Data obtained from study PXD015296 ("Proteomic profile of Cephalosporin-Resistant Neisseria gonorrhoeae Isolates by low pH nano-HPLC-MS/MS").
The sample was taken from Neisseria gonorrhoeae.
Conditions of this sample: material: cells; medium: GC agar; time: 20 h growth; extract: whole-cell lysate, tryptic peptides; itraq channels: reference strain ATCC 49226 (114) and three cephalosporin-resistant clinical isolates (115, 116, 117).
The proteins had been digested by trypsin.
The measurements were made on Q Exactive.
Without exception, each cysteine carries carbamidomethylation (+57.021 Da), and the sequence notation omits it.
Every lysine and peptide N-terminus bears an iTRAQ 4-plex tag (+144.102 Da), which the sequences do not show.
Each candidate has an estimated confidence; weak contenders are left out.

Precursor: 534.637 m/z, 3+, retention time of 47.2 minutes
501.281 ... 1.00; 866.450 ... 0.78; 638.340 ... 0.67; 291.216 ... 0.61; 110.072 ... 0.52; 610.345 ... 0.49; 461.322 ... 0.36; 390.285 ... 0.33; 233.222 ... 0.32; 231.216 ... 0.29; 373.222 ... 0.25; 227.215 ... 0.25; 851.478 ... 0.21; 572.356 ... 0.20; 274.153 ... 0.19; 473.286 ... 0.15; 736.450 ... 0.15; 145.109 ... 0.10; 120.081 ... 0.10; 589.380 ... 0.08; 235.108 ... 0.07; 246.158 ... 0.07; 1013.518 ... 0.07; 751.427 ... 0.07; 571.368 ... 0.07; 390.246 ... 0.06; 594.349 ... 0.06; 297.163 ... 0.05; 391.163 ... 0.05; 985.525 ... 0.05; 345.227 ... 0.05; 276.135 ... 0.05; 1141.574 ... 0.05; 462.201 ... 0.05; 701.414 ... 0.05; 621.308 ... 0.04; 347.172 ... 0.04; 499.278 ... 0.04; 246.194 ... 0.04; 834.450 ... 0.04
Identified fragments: 291.216 = y1 +K | 390.285 = y2 +V | 461.322 = y3 +A | 589.380 = y4 +Q | 736.450 = y5 +F | 851.478 = y6 +D | 274.153 = b1 +E | 373.222 = b2 +V | 501.281 = b3 +Q | 638.340 = b4 +H | 751.427 = b5 +I | 866.450 = b6 +D | 1013.518 = b7 +F | 1141.574 = b8 +Q | 571.368 = y4-18 | 572.356 = y4-17 | 834.450 = y6-17 | 621.308 = b4-17 | 246.158 = a1 | 345.227 = a2 | 473.286 = a3 | 610.345 = a4 | 985.525 = a7 | 276.135 = int(FQ) | 347.172 = int(FQA) | 391.163 = int(DFQ) | 462.201 = int(DFQA) | 110.072 = Imm-H | 120.081 = Imm-F | 145.109 = tag ion
Candidates, best first: {"EVQHIDFQAVK": "90%"}
Mods: only the fixed ones
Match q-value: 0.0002
Source protein: Large ribosomal subunit protein bL25 (rplY, Q5F9F4)
Protein's organism: Neisseria gonorrhoeae
Neutral mass: 1600.889 Da